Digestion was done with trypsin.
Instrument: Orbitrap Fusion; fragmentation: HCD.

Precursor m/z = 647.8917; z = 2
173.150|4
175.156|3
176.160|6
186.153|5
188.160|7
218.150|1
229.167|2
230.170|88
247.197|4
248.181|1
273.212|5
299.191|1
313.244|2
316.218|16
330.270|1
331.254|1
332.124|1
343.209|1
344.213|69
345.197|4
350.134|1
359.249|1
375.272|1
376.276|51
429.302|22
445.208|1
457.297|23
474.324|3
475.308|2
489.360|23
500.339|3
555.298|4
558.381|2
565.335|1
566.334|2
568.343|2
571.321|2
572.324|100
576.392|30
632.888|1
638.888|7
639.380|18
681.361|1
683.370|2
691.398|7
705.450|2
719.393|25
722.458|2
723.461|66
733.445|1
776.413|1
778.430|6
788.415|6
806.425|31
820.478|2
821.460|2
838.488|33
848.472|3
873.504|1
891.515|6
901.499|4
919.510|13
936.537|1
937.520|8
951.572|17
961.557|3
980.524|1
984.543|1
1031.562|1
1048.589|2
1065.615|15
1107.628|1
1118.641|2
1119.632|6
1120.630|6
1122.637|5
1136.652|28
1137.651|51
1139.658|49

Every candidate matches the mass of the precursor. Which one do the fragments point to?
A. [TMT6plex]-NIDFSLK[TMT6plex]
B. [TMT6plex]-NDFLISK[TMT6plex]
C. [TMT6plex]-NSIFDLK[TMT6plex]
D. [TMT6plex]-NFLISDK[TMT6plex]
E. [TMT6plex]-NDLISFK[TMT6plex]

Chosen: A ([TMT6plex]-NIDFSLK[TMT6plex]). In terms of matched b and y ions, the counts are 12 for A, 6 for B, 7 for C, 4 for D and 6 for E.

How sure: 99%
Annotation:
572.324	b3+
230.170	intact tag
344.213	b1+
723.461	y4+
376.276	y1+
838.488	y5+
806.425	b5+
576.392	y3+
719.393	b4+
457.297	b2+
489.360	y2+
429.302	a2+
639.380	precursor-NH3++
951.572	y6+
316.218	a1+
919.510	b6+
638.888	precursor-H2O++
691.398	a4+
778.430	a5+
788.415	b5-H2O+
891.515	a6+
901.499	b6-H2O+
555.298	b3-NH3+
705.450	y4-H2O+
821.460	y5-NH3+
820.478	y5-H2O+
558.381	y3-H2O+
350.134	int(DFS)
359.249	y1-NH3+
332.124	int(DFS-H2O)